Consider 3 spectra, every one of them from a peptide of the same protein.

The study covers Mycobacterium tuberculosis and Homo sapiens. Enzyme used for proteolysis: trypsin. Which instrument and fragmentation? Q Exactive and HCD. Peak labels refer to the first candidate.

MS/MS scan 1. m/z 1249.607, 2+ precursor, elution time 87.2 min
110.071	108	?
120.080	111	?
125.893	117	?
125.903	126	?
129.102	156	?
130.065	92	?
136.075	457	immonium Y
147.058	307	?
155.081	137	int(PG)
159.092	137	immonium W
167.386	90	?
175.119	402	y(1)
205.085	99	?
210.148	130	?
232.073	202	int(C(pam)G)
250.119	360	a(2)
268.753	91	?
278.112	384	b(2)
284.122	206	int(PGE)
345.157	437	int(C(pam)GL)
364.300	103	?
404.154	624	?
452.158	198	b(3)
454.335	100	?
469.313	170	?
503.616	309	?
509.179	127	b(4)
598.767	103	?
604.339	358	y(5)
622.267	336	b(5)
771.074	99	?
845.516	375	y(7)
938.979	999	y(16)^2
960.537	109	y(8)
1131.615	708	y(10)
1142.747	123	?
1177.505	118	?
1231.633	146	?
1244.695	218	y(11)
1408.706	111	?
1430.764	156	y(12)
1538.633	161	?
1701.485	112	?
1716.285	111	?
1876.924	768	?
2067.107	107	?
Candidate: NYC(pam)GLPGEYWLGNDKISQLTR
Match confidence: 0.90

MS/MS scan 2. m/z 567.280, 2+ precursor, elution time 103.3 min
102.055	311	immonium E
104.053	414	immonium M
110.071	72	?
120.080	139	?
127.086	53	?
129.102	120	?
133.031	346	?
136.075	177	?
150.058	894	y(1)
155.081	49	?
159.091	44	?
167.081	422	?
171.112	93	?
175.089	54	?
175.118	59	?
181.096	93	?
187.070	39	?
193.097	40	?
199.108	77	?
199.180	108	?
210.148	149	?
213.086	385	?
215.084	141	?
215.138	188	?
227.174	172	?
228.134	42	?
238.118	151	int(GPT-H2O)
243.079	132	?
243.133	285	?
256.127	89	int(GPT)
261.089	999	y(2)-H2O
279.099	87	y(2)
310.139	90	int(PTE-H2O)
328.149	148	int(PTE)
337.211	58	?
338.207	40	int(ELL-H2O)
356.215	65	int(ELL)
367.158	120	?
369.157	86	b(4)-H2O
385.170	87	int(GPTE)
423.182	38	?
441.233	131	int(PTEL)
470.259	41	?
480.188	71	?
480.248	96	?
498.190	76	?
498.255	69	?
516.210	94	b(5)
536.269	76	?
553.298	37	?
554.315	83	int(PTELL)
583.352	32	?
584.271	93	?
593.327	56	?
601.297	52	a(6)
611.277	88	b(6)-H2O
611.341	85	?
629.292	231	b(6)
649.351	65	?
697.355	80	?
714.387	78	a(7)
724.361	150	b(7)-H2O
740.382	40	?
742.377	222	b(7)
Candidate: MGPTELLIEM
Match confidence: 0.99

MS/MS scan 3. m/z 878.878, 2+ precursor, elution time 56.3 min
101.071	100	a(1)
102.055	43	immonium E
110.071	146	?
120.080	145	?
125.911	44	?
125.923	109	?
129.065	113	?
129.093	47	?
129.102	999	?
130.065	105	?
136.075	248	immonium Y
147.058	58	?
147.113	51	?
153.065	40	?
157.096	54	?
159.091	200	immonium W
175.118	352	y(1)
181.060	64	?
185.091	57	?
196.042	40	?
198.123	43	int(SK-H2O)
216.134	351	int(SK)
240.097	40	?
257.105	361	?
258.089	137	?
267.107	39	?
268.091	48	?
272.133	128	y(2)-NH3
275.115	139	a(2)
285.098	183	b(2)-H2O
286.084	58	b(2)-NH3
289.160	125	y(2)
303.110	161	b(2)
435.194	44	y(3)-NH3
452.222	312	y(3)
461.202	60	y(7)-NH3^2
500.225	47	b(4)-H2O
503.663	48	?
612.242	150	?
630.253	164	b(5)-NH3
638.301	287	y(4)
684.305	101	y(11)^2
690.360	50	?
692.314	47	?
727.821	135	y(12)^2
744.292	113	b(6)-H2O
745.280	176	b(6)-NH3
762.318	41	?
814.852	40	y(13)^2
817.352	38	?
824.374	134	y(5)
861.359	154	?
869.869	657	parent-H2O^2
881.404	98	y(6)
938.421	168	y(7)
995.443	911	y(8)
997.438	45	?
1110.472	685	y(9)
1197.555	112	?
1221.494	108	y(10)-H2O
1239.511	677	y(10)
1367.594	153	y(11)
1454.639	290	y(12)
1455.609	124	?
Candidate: QC(pam)SKEDGGGWWYNR
Match confidence: 0.90

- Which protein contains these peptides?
  Fibrinogen beta chain (FGB, P02675, Homo sapiens).

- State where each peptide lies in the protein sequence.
  NYCGLPGEYWLGNDKISQLTR (314-334), MGPTELLIEM (335-344), QCSKEDGGGWWYNR (423-436).

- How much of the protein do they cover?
  The protein has 491 residues and they cover 45 of them (9%).